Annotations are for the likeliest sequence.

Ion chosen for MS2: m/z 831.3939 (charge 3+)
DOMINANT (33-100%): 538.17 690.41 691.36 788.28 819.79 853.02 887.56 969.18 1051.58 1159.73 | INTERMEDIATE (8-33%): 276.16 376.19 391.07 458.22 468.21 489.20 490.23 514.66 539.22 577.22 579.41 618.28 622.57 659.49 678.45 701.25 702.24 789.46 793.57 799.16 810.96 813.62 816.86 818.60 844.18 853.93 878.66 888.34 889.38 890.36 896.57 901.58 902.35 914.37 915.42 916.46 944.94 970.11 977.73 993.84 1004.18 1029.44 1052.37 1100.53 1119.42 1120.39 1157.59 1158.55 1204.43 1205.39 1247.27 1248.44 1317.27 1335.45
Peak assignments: 276.16: y2, 391.07: y3, 538.17: y4, 539.22: y4 iso1, 577.22: b3, 678.45: b10-H2O++, 690.41: b4, 691.36: b4 iso1, 701.25: y5, 702.24: y5 iso1, 788.28: y6, 853.02: b13++, 887.56: b14-H2O++, 889.38: y7, 896.57: b14++, 902.35: y15++, 915.42: b6, 916.46: b6 iso1, 969.18: b15-H2O++, 1051.58: b16++, 1119.42: y9, 1120.39: y9 iso1, 1157.59: b8, 1159.73: b18++, 1248.44: y10, 1335.45: y11
First choice: (tmt)-AEFIPQLESEDDTSYFDTR
Probability correct: 99%
Alternative assignments: none
PTMs: a TMT 6/10/11-plex tag on the N-terminus
Theoretical neutral mass: 2491.1594 Da
Mass error: +0.2 ppm
Matched intensity: 57%
Bond coverage: 13 of 18
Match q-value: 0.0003
Neutral mass: 2491.160 Da

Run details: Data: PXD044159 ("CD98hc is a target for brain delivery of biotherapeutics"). Biological source: Homo sapiens. Proteins were digested with trypsin. Fragmentation by CID; spectra measured on Orbitrap Fusion. Expect fragment mass errors of up to 0.5 m/z.